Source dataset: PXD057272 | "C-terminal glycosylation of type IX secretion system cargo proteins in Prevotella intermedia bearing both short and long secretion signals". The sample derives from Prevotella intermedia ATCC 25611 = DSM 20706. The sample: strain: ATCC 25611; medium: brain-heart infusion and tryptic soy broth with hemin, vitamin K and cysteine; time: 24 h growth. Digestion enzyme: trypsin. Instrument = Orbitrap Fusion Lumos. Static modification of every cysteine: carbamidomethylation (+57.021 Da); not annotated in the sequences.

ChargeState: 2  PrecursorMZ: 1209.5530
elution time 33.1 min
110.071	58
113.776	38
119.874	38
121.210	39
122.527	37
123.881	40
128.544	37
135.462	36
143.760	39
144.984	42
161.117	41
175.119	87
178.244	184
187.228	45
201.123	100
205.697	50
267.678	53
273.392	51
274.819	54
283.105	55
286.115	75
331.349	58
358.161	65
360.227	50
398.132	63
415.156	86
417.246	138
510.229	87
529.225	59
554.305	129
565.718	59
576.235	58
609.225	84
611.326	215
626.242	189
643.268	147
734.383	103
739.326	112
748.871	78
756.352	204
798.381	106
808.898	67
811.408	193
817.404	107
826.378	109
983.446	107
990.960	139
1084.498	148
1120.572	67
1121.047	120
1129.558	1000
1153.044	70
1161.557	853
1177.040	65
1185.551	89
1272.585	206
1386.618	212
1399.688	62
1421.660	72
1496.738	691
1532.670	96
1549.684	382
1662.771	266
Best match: DIEGNNIIYNSTTGDAEGHGNVK 90%
Modified residues: none | Chemical formula: C100H156N30O40 | Monoisotopic mass: 2417.1095 Da | Share of listed intensity explained: 40% | Bond coverage: 15 of 22 | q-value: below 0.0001
Matched peaks:
  110.071 immonium H
  201.123 a2
  286.115 int. GNN
  358.161 b3
  360.227 y3
  415.156 int. EGNN
  417.246 y4
  529.225 b5
  554.305 y5
  611.326 y6
  626.242 b6-NH3
  643.268 b6
  739.326 b7-NH3
  756.352 b7
  811.408 y8
  983.446 y10
  1084.498 y11
  1185.551 y12
  1272.585 y13
  1386.618 y14
  1532.670 y15-NH3
  1549.684 y15
  1662.771 y16